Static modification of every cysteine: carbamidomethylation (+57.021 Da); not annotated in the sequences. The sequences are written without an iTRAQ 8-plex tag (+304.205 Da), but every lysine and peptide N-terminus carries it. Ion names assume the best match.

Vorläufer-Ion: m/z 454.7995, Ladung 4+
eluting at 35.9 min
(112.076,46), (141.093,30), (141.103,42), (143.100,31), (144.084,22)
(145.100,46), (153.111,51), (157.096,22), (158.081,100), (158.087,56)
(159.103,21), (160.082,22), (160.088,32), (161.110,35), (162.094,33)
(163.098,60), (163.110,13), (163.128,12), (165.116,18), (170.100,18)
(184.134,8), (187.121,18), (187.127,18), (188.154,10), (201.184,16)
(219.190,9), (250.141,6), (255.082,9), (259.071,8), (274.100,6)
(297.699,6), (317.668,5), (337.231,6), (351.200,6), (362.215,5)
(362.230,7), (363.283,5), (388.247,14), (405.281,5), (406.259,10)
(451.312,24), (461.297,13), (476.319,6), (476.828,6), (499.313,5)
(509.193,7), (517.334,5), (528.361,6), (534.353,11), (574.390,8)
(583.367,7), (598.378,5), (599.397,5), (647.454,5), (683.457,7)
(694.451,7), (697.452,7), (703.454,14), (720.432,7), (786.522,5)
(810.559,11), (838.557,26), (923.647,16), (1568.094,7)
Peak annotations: y1 = 451.312 | y2 = 598.378 | y3 = 697.452 | b1 = 406.259 | b2 = 838.557 | b3++ = 476.319 | a2 = 810.559 | a3 = 923.647
Putative peptide: TKIPAVFK
How sure: 0.90
Mods: only the fixed ones; Molecular formula: C65[13C]21H146N19[15N]3O19; Mass error: -3.4 ppm; Explained intensity: 9%; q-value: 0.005; Precursor neutral mass: 1815.169 Da

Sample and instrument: The material is from Mus musculus. Recorded for this sample: genotype: wild type; material: skeletal muscle; extract: bead-bound proteins from SOD1 pull-down. The digestion used trypsin. Instrument = 5800 TOF/TOF.